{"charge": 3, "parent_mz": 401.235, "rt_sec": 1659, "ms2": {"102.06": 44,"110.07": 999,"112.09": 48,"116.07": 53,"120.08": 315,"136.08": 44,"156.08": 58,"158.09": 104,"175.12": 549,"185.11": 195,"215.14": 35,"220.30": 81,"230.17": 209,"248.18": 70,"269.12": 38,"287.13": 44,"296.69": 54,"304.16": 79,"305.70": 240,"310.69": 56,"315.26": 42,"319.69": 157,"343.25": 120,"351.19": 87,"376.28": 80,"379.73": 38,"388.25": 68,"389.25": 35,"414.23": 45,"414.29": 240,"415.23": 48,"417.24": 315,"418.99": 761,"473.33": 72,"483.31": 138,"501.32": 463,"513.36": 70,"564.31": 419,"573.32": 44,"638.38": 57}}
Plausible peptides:
* (tmt)-LASHFLER, 99%
PTMs: a TMT 6/10/11-plex tag on the N-terminus; Formula: C52[13C]4H89N14[15N]O14; Calculated mass: 1200.6818 Da; Explained intensity: 69%; Bonds covered: 7 of 7; Cleavage: one end was not made by the enzyme; Order taken from the database: none
Fragment assignments: 102.06 -> imm. E, 110.07 -> imm. H, 112.09 -> imm. R-NH3, 120.08 -> imm. F, 158.09 -> y(1)-NH3+, 175.12 -> y(1)+, 230.17 -> cleaved tag, 287.13 -> y(2)-NH3+, 304.16 -> y(2)+, 310.69 -> b(4)-H2O++, 315.26 -> a(1)+, 319.69 -> b(4)++, 343.25 -> b(1)+, 351.19 -> y(5)++, 414.29 -> b(2)+, 417.24 -> y(3)+, 473.33 -> a(3)+, 483.31 -> b(3)-H2O+, 501.32 -> b(3)+, 564.31 -> y(4)+, 638.38 -> b(4)+

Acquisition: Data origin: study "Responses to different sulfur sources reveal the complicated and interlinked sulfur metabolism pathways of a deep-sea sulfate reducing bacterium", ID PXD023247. Organism(s): Oceanidesulfovibrio marinus. Sample details: run type: fraction series; strain: CS1; material: cells. The protease here was trypsin. How were the spectra acquired? On Q Exactive Plus, using HCD.